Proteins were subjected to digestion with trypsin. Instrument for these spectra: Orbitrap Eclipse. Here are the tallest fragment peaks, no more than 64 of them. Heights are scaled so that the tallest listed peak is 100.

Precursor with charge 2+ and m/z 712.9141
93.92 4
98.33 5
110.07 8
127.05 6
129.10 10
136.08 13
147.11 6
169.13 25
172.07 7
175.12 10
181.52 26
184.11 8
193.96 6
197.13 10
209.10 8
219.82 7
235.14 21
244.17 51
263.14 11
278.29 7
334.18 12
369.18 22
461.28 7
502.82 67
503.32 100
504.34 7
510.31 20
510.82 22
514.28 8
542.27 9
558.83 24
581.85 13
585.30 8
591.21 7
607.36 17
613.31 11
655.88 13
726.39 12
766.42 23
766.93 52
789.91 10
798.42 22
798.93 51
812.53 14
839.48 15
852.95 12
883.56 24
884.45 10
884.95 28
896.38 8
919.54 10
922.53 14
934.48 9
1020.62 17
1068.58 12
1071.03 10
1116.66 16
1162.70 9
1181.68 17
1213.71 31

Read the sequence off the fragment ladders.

The precursor ion (m/z 712.9141, charge 2+) has a neutral mass of 1423.814 Da.

y series from the C-terminal end, starting value H2O + H+ (19.018):
y1 147.11: +128.09 = K
y2 244.17: +97.06 = P
y(n) 812.53: +568.36 = an unread stretch
y(n) 883.56: +71.03 = A
y(n) 1020.62: +137.06 = H
y(n) 1162.70: +142.08 = maybe A + A
Difference between MH+ and the last y ion: 262.12 = possibly V + Y

From the N-terminus, the b series, with one proton (1.007) as its origin:
b2 263.14: +262.13 = possibly V + Y
b3 334.18: +71.04 = A
b5 542.27: +208.09 = possibly A + H
b6 613.31: +71.04 = A
b7 726.39: +113.08 = L/I
b8 839.48: +113.09 = L/I
b10 1068.58: +229.10 = possibly Q + T
b11 1181.68: +113.10 = L/I
MH+ - H2O - last b ion: 225.13 = possibly K + P, or P + Q

Joining the ladders at b 334.18 and y 1020.62: 71.03 = A

The steps fix [gap 262.13]AAHALL[gap 229.10]LPK, where a mass stands for residues that they leave open. L is written for L/I.

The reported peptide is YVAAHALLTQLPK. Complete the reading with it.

262.13: YV, 262.132 by calculation
229.10: TQ, 229.106 by calculation
Calculated mass 1423.819 Da; observed 1423.814 Da.

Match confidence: confident
Marked peaks: 147.11 [y1], 244.17 [y2], 812.53 [y7], 883.56 [y8], 1020.62 [y9], 510.82 [y9²⁺], 1162.70 [y11], 581.85 [y11²⁺], 263.14 [b2], 334.18 [b3], 542.27 [b5], 613.31 [b6], 726.39 [b7], 839.48 [b8], 1068.58 [b10], 1181.68 [b11], 129.10 [y1-H2O], 235.14 [a2], 514.28 [a5], 110.07 [imm(H)], 136.08 [imm(Y)]